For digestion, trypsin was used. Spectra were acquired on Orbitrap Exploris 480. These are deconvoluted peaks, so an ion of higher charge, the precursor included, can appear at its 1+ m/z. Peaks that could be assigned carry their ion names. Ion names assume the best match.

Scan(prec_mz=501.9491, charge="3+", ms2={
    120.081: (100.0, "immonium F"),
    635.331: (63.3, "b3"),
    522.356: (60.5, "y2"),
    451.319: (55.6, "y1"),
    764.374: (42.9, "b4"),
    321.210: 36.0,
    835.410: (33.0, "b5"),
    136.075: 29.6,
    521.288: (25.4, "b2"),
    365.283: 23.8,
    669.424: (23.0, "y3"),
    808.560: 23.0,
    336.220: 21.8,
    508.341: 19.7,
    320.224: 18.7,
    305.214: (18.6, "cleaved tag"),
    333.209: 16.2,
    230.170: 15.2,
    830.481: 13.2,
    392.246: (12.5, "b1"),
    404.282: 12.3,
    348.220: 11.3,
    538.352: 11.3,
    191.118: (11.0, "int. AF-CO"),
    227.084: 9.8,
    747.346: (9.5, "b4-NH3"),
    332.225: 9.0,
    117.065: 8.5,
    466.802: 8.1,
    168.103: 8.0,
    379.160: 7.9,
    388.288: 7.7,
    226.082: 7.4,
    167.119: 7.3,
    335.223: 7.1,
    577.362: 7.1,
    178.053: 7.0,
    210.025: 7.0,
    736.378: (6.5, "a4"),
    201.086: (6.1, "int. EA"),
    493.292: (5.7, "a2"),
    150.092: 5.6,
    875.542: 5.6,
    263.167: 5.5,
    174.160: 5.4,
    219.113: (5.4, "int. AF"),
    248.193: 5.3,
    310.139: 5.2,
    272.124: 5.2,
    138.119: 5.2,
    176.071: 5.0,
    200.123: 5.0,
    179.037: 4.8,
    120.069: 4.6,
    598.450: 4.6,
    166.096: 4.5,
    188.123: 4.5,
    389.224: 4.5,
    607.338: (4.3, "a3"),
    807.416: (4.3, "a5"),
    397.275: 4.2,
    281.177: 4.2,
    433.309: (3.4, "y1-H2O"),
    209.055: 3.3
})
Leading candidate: [TMTpro]-SENEAFAK[TMTpro]
Chance of being right: 99%
Mods: a TMTpro tag on the N-terminus and a TMTpro tag on K8 | Chemical formula: C54[13C]14H108N12[15N]4O21 | Explained intensity: 52% | Cleavages seen: 7 of 7 | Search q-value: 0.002 | Observed mass: 1502.825 Da